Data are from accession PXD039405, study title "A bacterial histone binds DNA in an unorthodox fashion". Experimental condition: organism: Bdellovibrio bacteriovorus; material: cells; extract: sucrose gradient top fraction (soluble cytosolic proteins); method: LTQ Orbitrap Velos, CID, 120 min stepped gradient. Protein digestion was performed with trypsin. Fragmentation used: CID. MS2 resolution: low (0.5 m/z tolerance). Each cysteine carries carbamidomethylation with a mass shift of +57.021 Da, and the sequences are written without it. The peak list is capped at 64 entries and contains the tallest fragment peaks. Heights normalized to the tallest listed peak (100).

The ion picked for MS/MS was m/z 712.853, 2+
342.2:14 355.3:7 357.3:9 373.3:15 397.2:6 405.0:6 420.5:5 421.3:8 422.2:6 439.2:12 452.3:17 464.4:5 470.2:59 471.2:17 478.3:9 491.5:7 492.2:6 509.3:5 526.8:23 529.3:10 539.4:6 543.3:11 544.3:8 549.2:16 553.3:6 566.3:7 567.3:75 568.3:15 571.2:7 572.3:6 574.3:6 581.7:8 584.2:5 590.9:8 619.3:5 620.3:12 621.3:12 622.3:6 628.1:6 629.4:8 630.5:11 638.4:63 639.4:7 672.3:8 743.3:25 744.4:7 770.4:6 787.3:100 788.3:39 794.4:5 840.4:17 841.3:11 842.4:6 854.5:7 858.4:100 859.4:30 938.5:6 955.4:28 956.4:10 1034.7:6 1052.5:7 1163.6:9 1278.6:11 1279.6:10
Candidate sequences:
1. DEGLRTDAPPPEK - 0.99
Elemental formula: C60H97N17O23 | Monoisotopic mass: 1423.6943 Da | Explained intensity: 75% | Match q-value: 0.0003
Assigned peaks:
342.2 14 ?
355.3 7 y3-H2O
357.3 9 ?
373.3 15 y3
397.2 6 b4-H2O
405.0 6 ?
420.5 5 ?
421.3 8 ?
422.2 6 ?
439.2 12 ?
452.3 17 y4-H2O
464.4 5 ?
470.2 59 y4
471.2 17 y4 isotope
478.3 9 b9 2+
491.5 7 ?
492.2 6 ?
509.3 5 ?
526.8 23 b10 2+
529.3 10 ?
539.4 6 ?
543.3 11 a5
544.3 8 ?
549.2 16 y5-H2O
553.3 6 b5-H2O
566.3 7 ?
567.3 75 y5
568.3 15 y5 isotope
571.2 7 b5
572.3 6 ?
574.3 6 ?
581.7 8 ?
584.2 5 ?
590.9 8 y11 2+
619.3 5 ?
620.3 12 y6-H2O
621.3 12 ?
622.3 6 ?
628.1 6 ?
629.4 8 ?
630.5 11 ?
638.4 63 y6
639.4 7 y6 isotope
672.3 8 b6
743.3 25 ?
744.4 7 ?
770.4 6 b7-NH3
787.3 100 b7
788.3 39 b7 isotope
794.4 5 ?
840.4 17 b8-H2O
841.3 11 ?
842.4 6 ?
854.5 7 y8
858.4 100 b8
859.4 30 b8 isotope
938.5 6 b9-NH3
955.4 28 b9
956.4 10 b9 isotope
1034.7 6 ?
1052.5 7 b10
1163.6 9 y11-NH3
1278.6 11 b12
1279.6 10 b12 isotope